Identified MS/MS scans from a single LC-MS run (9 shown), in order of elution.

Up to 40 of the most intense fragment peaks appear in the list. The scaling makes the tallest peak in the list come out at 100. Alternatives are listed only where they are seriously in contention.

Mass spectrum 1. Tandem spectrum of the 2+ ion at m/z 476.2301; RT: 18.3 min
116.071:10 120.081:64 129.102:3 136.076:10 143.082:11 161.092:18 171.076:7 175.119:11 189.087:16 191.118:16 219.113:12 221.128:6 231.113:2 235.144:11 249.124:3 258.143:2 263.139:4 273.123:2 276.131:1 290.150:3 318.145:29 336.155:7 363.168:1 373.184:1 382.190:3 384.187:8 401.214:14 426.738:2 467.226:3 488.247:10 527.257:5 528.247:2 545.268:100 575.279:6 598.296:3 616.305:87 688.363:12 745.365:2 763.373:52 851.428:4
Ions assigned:
175.119 → y1 +R
401.214 → y3 +PE
488.247 → y4 +S
545.268 → y5 +G
616.305 → y6 +A
763.373 → y7 +F
382.190 → y7++
189.087 → b2 +ST
336.155 → b3 +F
384.187 → y3-NH3
527.257 → y5-H2O
528.247 → y5-NH3
598.296 → y6-H2O
745.365 → y7-H2O
373.184 → y7-H2O++
171.076 → b2-H2O
318.145 → b3-H2O
161.092 → a2
467.226 → precursor-H2O++
191.118 → int(FA-CO)
219.113 → int(FA)
221.128 → int(TF-CO)
231.113 → int(TF-H2O)
249.124 → int(TF)
363.168 → int(FAGS)
120.081 → imm(F)
Rank 1: STFAGSPER - 99%
Monoisotopic mass: 950.4458 Da | Share of listed intensity explained: 86% | Bonds covered: 6 of 8

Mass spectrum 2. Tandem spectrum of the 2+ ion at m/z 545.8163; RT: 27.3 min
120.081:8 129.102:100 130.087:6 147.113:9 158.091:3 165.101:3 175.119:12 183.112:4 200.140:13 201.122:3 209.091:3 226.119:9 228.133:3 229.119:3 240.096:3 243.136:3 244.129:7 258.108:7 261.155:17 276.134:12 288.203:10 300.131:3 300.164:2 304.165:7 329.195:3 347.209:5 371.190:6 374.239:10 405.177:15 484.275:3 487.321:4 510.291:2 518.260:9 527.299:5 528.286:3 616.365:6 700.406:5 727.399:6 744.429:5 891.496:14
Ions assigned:
147.113 → y1 +K
261.155 → y2 +N
374.239 → y3 +L
487.321 → y4 +L
616.365 → y5 +E
744.429 → y6 +Q
891.496 → y7 +F
510.291 → y8++ +K
200.140 → b2 +AK
347.209 → b3 +F
129.102 → y1-H2O
130.087 → y1-NH3
244.129 → y2-NH3
727.399 → y6-NH3
183.112 → b2-NH3
329.195 → b3-H2O
371.190 → int(QEL)
405.177 → int(FQE)
484.275 → int(QELL)
518.260 → int(FQEL)
120.081 → imm(F)
Rank 1: AKFQELLNK - 99%
Monoisotopic mass: 1089.6182 Da | Share of listed intensity explained: 72% | Bonds covered: 8 of 8

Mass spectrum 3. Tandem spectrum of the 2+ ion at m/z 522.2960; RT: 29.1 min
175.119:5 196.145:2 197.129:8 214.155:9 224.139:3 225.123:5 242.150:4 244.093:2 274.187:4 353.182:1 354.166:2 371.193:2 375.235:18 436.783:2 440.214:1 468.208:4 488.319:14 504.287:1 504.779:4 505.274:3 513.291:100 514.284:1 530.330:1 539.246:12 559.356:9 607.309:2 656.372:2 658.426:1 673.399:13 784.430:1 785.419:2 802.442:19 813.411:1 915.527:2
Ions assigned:
175.119 → y1 +R
274.187 → y2 +V
375.235 → y3 +T
488.319 → y4 +L
559.356 → y5 +A
673.399 → y6 +N
802.442 → y7 +E
915.527 → y8 +L
242.150 → b2 +QL
371.193 → b3 +E
656.372 → y6-NH3
784.430 → y7-H2O
785.419 → y7-NH3
224.139 → b2-H2O
225.123 → b2-NH3
353.182 → b3-H2O
354.166 → b3-NH3
468.208 → b4-NH3
539.246 → b5-NH3
214.155 → a2
513.291 → precursor-H2O++
244.093 → int(EN)
Rank 1: QLENALTVR - 99%
Monoisotopic mass: 1042.5771 Da | Share of listed intensity explained: 89% | Bonds covered: 8 of 8

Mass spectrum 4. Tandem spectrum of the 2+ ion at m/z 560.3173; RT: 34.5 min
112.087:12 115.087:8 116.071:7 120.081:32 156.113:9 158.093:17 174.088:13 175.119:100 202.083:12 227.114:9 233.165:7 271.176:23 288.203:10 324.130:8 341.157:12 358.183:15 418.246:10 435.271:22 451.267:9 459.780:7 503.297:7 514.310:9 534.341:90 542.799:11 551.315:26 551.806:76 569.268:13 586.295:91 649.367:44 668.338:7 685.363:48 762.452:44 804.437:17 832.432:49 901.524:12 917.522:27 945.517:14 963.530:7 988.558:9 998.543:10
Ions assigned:
175.119 → y1 +R
288.203 → y2 +L
435.271 → y3 +F
534.341 → y4 +V
649.367 → y5 +D
762.452 → y6 +L
459.780 → y7++ +R
503.297 → y8++ +S
202.083 → b2 +NS
358.183 → b3 +R
586.295 → b5 +LD
685.363 → b6 +V
832.432 → b7 +F
945.517 → b8 +L
158.093 → y1-NH3
271.176 → y2-NH3
418.246 → y3-NH3
901.524 → y7-NH3
451.267 → y7-NH3++
988.558 → y8-NH3
341.157 → b3-NH3
569.268 → b5-NH3
668.338 → b6-NH3
174.088 → a2
804.437 → a7
917.522 → a8
551.315 → precursor-H2O++
551.806 → precursor-NH3++
112.087 → imm(R-NH3)
120.081 → imm(F)
Rank 1: NSRLDVFLR - 99%
Monoisotopic mass: 1118.6196 Da | Share of listed intensity explained: 91% | Bonds covered: 8 of 8

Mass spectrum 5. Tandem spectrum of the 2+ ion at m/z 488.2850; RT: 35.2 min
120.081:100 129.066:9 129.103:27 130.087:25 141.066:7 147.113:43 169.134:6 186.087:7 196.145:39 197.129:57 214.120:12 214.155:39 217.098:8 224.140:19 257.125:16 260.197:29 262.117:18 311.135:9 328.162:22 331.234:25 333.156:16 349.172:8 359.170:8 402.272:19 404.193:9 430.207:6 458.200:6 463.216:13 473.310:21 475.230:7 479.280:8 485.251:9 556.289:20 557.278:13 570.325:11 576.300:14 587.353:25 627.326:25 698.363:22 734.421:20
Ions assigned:
147.113 → y1 +K
260.197 → y2 +L
331.234 → y3 +A
402.272 → y4 +A
473.310 → y5 +A
587.353 → y6 +N
734.421 → y7 +F
129.103 → y1-H2O
130.087 → y1-NH3
570.325 → y6-NH3
224.140 → b2-H2O
485.251 → b4-H2O
556.289 → b5-H2O
557.278 → b5-NH3
627.326 → b6-H2O
698.363 → b7-H2O
214.155 → a2
479.280 → precursor-H2O++
186.087 → int(NA)
214.120 → int(AAA)
257.125 → int(NAA)
262.117 → int(FN)
328.162 → int(NAAA)
333.156 → int(FNA)
404.193 → int(FNAA)
120.081 → imm(F)
Rank 1: QLFNAAALK - 99%
Monoisotopic mass: 974.5549 Da | Share of listed intensity explained: 75% | Bonds covered: 7 of 8

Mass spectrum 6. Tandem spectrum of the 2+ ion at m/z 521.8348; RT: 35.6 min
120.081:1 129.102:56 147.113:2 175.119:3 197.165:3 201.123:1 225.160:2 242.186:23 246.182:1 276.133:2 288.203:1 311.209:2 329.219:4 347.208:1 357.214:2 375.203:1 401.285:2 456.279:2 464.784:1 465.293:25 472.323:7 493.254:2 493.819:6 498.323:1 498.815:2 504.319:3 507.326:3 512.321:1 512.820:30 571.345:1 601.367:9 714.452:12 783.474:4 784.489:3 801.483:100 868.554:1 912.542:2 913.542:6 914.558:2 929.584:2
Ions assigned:
175.119 → y1 +R
288.203 → y2 +I
401.285 → y3 +L
472.323 → y4 +A
601.367 → y5 +E
714.452 → y6 +L
801.483 → y7 +S
929.584 → y8 +K
465.293 → y8++
242.186 → b2 +LK
329.219 → b3 +S
571.345 → b5 +LE
868.554 → b8 +ALI
783.474 → y7-H2O
225.160 → b2-NH3
311.209 → b3-H2O
201.123 → int(SL)
Rank 1: LKSLEALIR - 99%
Monoisotopic mass: 1041.6546 Da | Share of listed intensity explained: 60% | Bonds covered: 8 of 8

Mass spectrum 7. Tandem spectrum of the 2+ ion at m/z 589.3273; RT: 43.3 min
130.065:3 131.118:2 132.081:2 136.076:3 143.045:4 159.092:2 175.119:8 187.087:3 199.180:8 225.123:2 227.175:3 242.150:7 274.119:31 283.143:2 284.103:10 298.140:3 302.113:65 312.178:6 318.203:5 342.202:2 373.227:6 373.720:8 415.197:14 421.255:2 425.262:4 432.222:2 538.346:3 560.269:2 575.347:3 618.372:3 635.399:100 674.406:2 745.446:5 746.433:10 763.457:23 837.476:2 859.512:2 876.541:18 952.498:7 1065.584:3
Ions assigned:
175.119 → y1 +R
312.178 → y2 +H
425.262 → y3 +L
538.346 → y4 +L
635.399 → y5 +P
318.203 → y5++
763.457 → y6 +Q
876.541 → y7 +L
302.113 → b2 +DW
415.197 → b3 +L
618.372 → y5-NH3
746.433 → y6-NH3
373.720 → y6-NH3++
859.512 → y7-NH3
284.103 → b2-H2O
274.119 → a2
199.180 → int(LL-CO)
227.175 → int(LL)
242.150 → int(LQ)
159.092 → imm(W)
Rank 1: DWLQPLLHR - 99%
Monoisotopic mass: 1176.6404 Da | Share of listed intensity explained: 85% | Bonds covered: 7 of 8

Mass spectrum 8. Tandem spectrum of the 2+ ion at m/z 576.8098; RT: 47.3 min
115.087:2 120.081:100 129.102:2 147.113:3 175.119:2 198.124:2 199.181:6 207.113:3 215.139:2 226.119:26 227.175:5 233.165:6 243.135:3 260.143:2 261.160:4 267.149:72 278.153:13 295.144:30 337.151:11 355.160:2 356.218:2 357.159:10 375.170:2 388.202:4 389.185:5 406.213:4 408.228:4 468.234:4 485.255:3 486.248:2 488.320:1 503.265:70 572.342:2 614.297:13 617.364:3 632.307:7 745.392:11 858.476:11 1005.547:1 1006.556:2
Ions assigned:
147.113 → y1 +K
278.153 → y2 +M
406.213 → y3 +Q
503.265 → y4 +P
632.307 → y5 +E
745.392 → y6 +L
858.476 → y7 +L
1005.547 → y8 +F
295.144 → b2 +FF
408.228 → b3 +L
129.102 → y1-H2O
260.143 → y2-H2O
388.202 → y3-H2O
389.185 → y3-NH3
485.255 → y4-H2O
614.297 → y5-H2O
267.149 → a2
198.124 → int(PQ-CO)
199.181 → int(LL-CO)
215.139 → int(LE-CO)
226.119 → int(PQ)
227.175 → int(LL)
233.165 → int(FL-CO)
243.135 → int(LE)
261.160 → int(FL)
337.151 → int(EPQ-H2O)
355.160 → int(EPQ)
356.218 → int(LLE)
357.159 → int(PQM)
120.081 → imm(F)
1006.556 → y8 iso1
Rank 1: FFLLEPQMK - 99%
Monoisotopic mass: 1151.6049 Da | Share of listed intensity explained: 96% | Bonds covered: 8 of 8

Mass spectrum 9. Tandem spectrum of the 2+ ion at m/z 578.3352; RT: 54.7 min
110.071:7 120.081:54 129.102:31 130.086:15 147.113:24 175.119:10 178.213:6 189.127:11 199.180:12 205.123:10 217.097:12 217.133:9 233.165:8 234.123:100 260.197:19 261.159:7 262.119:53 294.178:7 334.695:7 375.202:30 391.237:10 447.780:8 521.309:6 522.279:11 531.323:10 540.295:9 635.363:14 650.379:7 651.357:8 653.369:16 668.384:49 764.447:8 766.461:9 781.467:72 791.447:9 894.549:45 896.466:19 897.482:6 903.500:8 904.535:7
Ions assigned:
147.113 → y1 +K
260.197 → y2 +L
531.323 → y4 +RD
668.384 → y5 +H
334.695 → y5++
781.467 → y6 +I
391.237 → y6++
894.549 → y7 +I
447.780 → y7++
521.309 → y8++ +F
262.119 → b2 +NF
375.202 → b3 +I
896.466 → b7
129.102 → y1-H2O
130.086 → y1-NH3
650.379 → y5-H2O
651.357 → y5-NH3
764.447 → y6-NH3
234.123 → a2
233.165 → int(FI-CO)
261.159 → int(FI)
522.279 → int(IHRD)
110.071 → imm(H)
120.081 → imm(F)
Rank 1: NFIIHRDLK - 99%
Monoisotopic mass: 1154.6560 Da | Share of listed intensity explained: 80% | Bonds covered: 7 of 8

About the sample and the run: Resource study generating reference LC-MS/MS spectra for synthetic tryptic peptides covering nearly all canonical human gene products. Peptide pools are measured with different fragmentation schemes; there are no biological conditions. Experimental condition: run type: standard. MS2 fragmentation method: HCD. Material: synthetic peptides.